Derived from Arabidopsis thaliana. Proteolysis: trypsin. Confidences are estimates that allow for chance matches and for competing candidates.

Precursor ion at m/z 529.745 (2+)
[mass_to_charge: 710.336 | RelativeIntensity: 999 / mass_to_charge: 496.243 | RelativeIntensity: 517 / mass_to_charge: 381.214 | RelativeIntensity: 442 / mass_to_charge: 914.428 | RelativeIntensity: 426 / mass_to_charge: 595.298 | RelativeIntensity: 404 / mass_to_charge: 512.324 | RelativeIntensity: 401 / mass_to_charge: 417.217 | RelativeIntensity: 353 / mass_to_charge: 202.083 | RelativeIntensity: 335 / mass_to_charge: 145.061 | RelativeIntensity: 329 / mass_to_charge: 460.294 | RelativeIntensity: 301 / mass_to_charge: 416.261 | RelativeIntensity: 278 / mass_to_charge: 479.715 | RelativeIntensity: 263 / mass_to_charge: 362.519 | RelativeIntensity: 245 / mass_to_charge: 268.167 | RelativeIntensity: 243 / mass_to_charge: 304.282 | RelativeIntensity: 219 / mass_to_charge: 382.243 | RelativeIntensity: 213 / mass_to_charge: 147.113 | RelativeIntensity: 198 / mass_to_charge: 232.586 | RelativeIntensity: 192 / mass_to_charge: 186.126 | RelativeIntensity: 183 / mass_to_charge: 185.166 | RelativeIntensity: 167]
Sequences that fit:
#1 SGGFDVDFSK: 99%
Calculated monoisotopic mass: 1057.4716 Da
Backbone bonds with an ion: 6 of 9
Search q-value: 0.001
Matched peaks: [(147.113, "y1+"), (381.214, "y3+"), (496.243, "y4+"), (710.336, "y6+"), (914.428, "y8+"), (145.061, "b2+"), (202.083, "b3+")]